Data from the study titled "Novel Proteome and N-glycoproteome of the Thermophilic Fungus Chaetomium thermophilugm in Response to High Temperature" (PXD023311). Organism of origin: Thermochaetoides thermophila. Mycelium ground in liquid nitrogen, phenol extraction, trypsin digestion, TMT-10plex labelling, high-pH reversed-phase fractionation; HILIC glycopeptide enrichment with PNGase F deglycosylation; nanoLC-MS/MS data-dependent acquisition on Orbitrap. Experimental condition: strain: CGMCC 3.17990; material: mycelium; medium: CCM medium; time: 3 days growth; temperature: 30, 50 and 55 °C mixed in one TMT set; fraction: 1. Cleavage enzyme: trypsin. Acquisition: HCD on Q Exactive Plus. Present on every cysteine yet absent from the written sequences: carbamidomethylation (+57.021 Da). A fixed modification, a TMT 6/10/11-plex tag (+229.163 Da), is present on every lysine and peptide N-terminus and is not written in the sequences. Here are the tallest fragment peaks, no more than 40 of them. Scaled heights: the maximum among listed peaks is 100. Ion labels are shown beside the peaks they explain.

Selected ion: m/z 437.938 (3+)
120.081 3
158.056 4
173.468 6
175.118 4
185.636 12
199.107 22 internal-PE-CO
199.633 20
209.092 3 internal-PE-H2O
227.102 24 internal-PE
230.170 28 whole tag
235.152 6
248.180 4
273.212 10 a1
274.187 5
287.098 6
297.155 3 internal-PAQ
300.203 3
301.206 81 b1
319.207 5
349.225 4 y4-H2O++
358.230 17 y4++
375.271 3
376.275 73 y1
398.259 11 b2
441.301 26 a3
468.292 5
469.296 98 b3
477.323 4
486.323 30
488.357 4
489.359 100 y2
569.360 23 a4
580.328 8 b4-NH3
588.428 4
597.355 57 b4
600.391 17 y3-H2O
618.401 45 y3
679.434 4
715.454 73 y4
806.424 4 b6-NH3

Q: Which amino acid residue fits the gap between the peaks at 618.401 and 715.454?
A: Measured gap 97.053 versus residue mass 97.053: a match to proline (P).

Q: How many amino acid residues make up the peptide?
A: 8 residues in total.

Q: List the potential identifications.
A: APAQPELK (very strong, 99%)

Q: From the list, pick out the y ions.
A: y1, y2, y3 and y4.

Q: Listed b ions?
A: b1, b2, b3 and b4.

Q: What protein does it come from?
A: Small nuclear ribonucleoprotein G (CTHT_0074540, G0SI53, Chaetomium thermophilum), residues 2 to 9.